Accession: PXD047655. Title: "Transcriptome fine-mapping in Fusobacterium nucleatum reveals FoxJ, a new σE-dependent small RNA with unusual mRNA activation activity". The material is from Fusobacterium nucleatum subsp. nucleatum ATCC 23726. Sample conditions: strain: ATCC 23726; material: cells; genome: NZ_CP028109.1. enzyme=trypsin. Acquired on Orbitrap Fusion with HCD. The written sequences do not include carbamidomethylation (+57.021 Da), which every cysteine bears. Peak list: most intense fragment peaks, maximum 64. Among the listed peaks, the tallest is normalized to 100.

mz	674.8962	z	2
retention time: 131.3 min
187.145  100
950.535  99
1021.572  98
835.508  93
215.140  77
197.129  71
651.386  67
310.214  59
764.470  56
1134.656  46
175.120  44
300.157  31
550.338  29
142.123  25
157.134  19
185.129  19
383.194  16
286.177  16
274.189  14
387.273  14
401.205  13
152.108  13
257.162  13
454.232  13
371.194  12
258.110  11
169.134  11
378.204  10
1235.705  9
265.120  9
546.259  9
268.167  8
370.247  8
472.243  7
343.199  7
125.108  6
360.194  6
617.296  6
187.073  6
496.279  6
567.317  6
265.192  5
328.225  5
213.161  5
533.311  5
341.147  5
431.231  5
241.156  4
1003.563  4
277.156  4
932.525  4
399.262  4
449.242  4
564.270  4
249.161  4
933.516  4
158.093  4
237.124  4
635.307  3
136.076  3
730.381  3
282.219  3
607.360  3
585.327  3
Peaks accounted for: imm. Y 136.076; int. LA-CO 157.134; y1-NH3 158.093; y1 175.120; int. LA 185.129; int. AD 187.073; a2 187.145; b2-H2O 197.129; int. IV 213.161; b2 215.140; int. TY-CO 237.124; int. YI-CO 249.161; y2-NH3 257.162; int. ADA 258.110; int. TY 265.120; int. TLA-H2O 268.167; y2 274.189; int. YI 277.156; int. TLA 286.177; int. LAD 300.157; b3-H2O 310.214; b3 328.225; int. LTY-H2O 360.194; y3-NH3 370.247; int. LADA 371.194; int. LTY 378.204; y3 387.273; b4 399.262; int. TLAD 401.205; int. ALTY 449.242; b5-H2O 496.279; y4-NH3 533.311; y4 550.338; b6-H2O 567.317; b6 585.327; y5 651.386; y6 764.470; y7 835.508; y8-H2O 932.525; y8-NH3 933.516; y8 950.535; y9-H2O 1003.563; y9 1021.572; y10 1134.656; y11 1235.705
Assignment: LTLADALTYIVR [99%]
Theoretical neutral mass: 1347.7762 Da
Precursor mass error: +1.2 ppm
Explained intensity: 88%
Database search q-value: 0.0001
Source protein: Probable cytosol aminopeptidase (pepA, Q8RHT8)
Observed mass: 1347.778 Da
Residues whose order the peaks leave open: none